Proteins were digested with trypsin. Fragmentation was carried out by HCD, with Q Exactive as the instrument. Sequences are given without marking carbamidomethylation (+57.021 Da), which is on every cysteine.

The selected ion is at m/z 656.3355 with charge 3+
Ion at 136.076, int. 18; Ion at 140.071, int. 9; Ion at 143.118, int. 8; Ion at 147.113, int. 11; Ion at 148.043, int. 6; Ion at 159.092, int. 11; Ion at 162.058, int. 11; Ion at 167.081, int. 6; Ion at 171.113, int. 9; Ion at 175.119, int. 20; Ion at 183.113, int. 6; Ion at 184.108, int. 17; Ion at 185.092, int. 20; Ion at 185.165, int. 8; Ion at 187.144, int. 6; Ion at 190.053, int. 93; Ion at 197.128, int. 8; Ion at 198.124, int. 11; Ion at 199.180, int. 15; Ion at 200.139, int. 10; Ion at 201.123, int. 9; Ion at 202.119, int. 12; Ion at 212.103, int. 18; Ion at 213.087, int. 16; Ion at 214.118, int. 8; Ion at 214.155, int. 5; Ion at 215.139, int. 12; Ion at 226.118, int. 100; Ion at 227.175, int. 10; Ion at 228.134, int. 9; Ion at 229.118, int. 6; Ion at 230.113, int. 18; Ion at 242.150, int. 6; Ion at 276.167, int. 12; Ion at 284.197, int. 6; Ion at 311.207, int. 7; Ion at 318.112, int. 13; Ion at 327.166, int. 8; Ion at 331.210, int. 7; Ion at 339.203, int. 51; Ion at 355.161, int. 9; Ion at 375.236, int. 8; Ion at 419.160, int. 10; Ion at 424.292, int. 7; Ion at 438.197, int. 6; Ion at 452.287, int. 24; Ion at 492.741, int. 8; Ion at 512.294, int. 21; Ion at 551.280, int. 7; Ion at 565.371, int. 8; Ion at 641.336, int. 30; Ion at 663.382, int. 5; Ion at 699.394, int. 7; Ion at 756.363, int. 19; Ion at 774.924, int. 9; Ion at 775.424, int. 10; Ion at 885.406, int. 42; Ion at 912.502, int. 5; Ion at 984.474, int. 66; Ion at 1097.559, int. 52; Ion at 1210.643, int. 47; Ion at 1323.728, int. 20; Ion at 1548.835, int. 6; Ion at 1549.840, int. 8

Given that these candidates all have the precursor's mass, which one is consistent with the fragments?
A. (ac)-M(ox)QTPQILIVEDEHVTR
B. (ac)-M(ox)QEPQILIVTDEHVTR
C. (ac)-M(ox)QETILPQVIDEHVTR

A: (ac)-M(ox)QTPQILIVEDEHVTR.

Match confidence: secure
Interpreted peaks: a(1) = 162.058 | y(1) = 175.119 | internal VT-H2O = 183.113 | b(1) = 190.053 | internal PQ-CO = 198.124 | internal IL-CO = 199.180 | internal VT = 201.123 | internal QT-CO = 202.119 | internal QT-H2O = 212.103 | internal QI-CO = 214.155 | internal PQ = 226.118 | internal IL = 227.175 | internal VE = 229.118 | internal QT = 230.113 | internal QI = 242.150 | y(2) = 276.167 | b(2) = 318.112 | internal QTP = 327.166 | internal PQI = 339.203 | b(3)-CH4SO = 355.161 | y(3) = 375.236 | b(3) = 419.160 | internal PQIL = 452.287 | y(8)^2 = 492.741 | y(4) = 512.294 | internal PQILI = 565.371 | y(5) = 641.336 | y(6) = 756.363 | y(13)^2 = 774.924 | y(13)^2 M+1 = 775.424 | y(7) = 885.406 | y(8) = 984.474 | y(9) = 1097.559 | y(10) = 1210.643 | y(11) = 1323.728 | y(13) = 1548.835 | y(13) M+1 = 1549.840